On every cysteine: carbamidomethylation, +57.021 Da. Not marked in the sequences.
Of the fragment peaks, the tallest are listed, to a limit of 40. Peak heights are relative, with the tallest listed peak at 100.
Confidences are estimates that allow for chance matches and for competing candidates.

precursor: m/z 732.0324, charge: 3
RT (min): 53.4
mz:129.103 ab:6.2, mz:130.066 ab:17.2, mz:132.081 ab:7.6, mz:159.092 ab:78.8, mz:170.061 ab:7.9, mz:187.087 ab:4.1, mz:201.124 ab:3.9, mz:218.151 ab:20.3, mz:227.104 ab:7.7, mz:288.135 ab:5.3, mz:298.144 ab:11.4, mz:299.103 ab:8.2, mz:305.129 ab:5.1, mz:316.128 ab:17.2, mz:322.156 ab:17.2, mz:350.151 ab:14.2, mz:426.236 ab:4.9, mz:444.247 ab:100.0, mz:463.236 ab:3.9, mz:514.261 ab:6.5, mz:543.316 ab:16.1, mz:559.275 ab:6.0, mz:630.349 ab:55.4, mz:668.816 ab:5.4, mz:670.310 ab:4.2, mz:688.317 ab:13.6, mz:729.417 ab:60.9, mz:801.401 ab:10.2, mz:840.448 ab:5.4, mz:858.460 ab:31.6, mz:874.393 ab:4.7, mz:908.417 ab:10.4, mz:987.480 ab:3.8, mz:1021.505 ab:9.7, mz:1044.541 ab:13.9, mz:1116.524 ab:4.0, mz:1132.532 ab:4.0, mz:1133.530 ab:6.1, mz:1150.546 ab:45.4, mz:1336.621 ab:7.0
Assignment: WYIKDSDLEWEVSVPEAK
P(correct): 99%
Close rivals: none
Mods: none | Elemental formula: C102H148N22O32 | Explained intensity: 83% | Neutral mass: 2193.075 Da
Peak identities:
mz:129.103 ab:6.2 "y1-H2O", mz:130.066 ab:17.2 "none", mz:132.081 ab:7.6 "none", mz:159.092 ab:78.8 "Imm-W", mz:170.061 ab:7.9 "none", mz:187.087 ab:4.1 "none", mz:201.124 ab:3.9 "y2-NH3", mz:218.151 ab:20.3 "y2", mz:227.104 ab:7.7 "PE internal", mz:288.135 ab:5.3 "EW-CO internal", mz:298.144 ab:11.4 "none", mz:299.103 ab:8.2 "none", mz:305.129 ab:5.1 "none", mz:316.128 ab:17.2 "EW internal", mz:322.156 ab:17.2 "a2", mz:350.151 ab:14.2 "b2", mz:426.236 ab:4.9 "y4-H2O", mz:444.247 ab:100.0 "y4", mz:463.236 ab:3.9 "b3", mz:514.261 ab:6.5 "y9-NH3++", mz:543.316 ab:16.1 "y5", mz:559.275 ab:6.0 "none", mz:630.349 ab:55.4 "y6", mz:668.816 ab:5.4 "b10++", mz:670.310 ab:4.2 "none", mz:688.317 ab:13.6 "none", mz:729.417 ab:60.9 "y7", mz:801.401 ab:10.2 "none", mz:840.448 ab:5.4 "y8-H2O", mz:858.460 ab:31.6 "y8", mz:874.393 ab:4.7 "none", mz:908.417 ab:10.4 "b7", mz:987.480 ab:3.8 "none", mz:1021.505 ab:9.7 "b8", mz:1044.541 ab:13.9 "y9", mz:1116.524 ab:4.0 "none", mz:1132.532 ab:4.0 "b9-H2O", mz:1133.530 ab:6.1 "none", mz:1150.546 ab:45.4 "b9", mz:1336.621 ab:7.0 "b10"

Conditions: The sample material stems from Homo sapiens. The digestion used trypsin. Peptide fragmentation: HCD.